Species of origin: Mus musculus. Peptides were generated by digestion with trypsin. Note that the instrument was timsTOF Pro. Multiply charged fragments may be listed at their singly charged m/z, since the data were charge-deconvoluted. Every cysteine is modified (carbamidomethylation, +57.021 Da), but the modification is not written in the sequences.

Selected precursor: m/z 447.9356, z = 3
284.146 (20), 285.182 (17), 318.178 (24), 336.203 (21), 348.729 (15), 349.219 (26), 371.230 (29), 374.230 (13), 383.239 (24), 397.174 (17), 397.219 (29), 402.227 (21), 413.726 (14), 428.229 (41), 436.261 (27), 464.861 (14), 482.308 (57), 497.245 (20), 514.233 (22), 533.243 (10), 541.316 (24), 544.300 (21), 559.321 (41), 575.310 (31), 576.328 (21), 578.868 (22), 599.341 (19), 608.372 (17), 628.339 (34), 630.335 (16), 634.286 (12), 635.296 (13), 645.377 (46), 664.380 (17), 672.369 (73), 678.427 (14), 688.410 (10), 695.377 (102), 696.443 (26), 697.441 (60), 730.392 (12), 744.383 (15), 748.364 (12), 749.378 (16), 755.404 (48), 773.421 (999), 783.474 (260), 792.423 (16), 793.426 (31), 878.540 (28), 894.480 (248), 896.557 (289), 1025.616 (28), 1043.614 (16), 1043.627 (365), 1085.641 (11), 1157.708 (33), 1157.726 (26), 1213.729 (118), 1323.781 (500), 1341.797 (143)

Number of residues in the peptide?
Peptide length = 11 residues.

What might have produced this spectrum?
#1 QGLFLSK[hydroxyisobutyryl]VVHK (confidence 0.90)

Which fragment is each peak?
336.203 is int(VVH); 348.729 is y5++; 383.239 is y3+; 428.229 is b4-H2O+; 482.308 is y4+; 541.316 is b5-H2O+; 559.321 is b5+; 578.868 is y9++; 628.339 is b6-H2O+; 696.443 is y5+; 783.474 is y6+; 878.540 is y7-H2O+; 896.557 is y7+; 1025.616 is y8-H2O+; 1043.627 is y8+; 1213.729 is y10+; 1341.797 is precursor+

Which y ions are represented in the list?
y3, y4, y5, y6, y7, y8, y9 and y10.

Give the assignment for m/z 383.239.
The ion y3+ gives the peak at m/z 383.239; it corresponds to the last 3 residues (VHK), charge 1+.

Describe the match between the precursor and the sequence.
+2.5 ppm, based on a calculated m/z of 447.9345.